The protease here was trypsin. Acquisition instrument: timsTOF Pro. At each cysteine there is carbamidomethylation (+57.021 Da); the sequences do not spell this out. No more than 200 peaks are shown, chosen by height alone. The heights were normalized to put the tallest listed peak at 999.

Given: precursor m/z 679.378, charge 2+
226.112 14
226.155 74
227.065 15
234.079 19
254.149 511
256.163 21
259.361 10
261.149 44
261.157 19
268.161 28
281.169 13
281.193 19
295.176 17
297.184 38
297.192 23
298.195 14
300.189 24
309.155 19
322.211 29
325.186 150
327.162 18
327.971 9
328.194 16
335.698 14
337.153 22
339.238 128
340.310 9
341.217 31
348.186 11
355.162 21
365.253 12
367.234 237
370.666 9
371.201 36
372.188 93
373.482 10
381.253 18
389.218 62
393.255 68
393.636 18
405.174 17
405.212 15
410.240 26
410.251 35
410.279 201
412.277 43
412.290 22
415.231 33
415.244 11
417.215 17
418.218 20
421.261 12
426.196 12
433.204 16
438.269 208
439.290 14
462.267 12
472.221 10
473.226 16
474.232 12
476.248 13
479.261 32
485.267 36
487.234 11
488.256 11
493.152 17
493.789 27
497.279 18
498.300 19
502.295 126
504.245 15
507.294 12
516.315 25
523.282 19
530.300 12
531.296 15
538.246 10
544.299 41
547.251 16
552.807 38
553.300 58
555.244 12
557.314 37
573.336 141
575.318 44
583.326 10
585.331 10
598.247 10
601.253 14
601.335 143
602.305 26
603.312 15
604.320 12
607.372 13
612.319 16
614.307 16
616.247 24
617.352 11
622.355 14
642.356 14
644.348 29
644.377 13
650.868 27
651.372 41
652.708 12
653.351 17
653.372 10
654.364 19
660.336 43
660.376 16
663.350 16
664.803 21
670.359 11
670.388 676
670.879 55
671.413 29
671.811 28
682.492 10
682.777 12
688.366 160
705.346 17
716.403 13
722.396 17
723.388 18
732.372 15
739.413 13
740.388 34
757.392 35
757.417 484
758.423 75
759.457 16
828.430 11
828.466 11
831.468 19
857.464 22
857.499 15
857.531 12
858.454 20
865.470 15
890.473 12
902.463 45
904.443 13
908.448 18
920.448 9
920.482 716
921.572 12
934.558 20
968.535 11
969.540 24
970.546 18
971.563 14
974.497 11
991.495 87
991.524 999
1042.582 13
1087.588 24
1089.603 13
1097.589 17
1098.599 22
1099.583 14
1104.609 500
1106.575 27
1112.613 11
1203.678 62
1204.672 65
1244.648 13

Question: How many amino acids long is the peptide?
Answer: 13 residues in total.

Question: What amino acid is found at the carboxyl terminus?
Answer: Residue: lysine (K).

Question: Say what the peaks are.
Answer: 261.157 y2 +NK, 389.218 y3 +Q, 502.295 y4 +I, 573.336 y5 +A, 670.388 y6 +P, 335.698 y6++, 757.417 y7 +S, 920.482 y8 +Y, 991.524 y9 +A, 1104.609 y10 +I, 552.807 y10++, 1203.678 y11 +V, 650.868 y12++ +P, 254.149 b3 +GPV, 367.234 b4 +I, 438.269 b5 +A, 601.335 b6 +Y, 688.366 b7 +S, 969.540 b10 +PAI, 1097.589 b11 +Q, 371.201 y3-H2O, 372.188 y3-NH3, 485.267 y4-NH3, 653.351 y6-NH3, 739.413 y7-H2O, 740.388 y7-NH3, 902.463 y8-H2O, 974.497 y9-NH3, 1087.588 y10-NH3, 544.299 y10-NH3++, 642.356 y12-NH3++, 583.326 b6-H2O, 226.155 a3, 339.238 a4, 410.279 a5, 670.359 p-H2O++, 381.253 int PVIA, 410.240 int PAIQ, 651.372 y12++ M+1, 758.423 y7 M+1, 970.546 b10 M+1, 1098.599 b11 M+1, 1204.672 y11 M+1

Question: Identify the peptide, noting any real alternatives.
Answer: GPVIAYSPAIQNK [very high, 99%]

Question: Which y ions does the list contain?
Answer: y2, y3, y4, y5, y6, y7, y8, y9, y10, y11 and y12.

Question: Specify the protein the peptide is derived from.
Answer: Putative aminopeptidase FrvX (SAMN05444388_1213, A0A1M5VX48), residues 263 to 275; it is shared, with other genes numbering 1.

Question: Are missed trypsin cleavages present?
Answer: It has none.